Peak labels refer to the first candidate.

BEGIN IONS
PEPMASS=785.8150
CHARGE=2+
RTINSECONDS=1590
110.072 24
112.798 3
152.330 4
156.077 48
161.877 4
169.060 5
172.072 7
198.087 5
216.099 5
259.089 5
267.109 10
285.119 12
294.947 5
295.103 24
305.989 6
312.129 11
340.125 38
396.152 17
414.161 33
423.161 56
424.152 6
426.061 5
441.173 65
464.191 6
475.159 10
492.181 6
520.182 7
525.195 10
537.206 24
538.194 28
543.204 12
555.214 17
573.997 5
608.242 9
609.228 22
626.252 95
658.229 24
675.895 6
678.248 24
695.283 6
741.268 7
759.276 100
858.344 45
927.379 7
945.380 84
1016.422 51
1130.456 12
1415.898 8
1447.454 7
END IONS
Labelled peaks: Imm-H 110.072 | y1 156.077 | b2 169.060 | int(GN) 172.072 | a3 198.087 | int(NT) 216.099 | y2-H2O 267.109 | y2 285.119 | a4 312.129 | b4 340.125 | y3-H2O 396.152 | y3 414.161 | b5-H2O 423.161 | b5 441.173 | y8-H2O 2+ 464.191 | y4-H2O 525.195 | b6-H2O 537.206 | b6-NH3 538.194 | y4 543.204 | b6 555.214 | b7-H2O 608.242 | b7-NH3 609.228 | b7 626.252 | y5 658.229 | y6-H2O 741.268 | y6 759.276 | y7 858.344 | y8 945.380 | y9 1016.422 | y10 1130.456
Sequences that fit:
  (-17.03)-QGGNTNASVTDEEEH (99%)
PTMs: cyclisation to pyroglutamate on the N-terminus
Molecular formula: C61H91N19O30
Mass error: -1.6 ppm
Bonds covered: 12 of 14
Neutral mass: 1569.615 Da

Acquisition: The origin of the sample is Homo sapiens. Fragmented using HCD.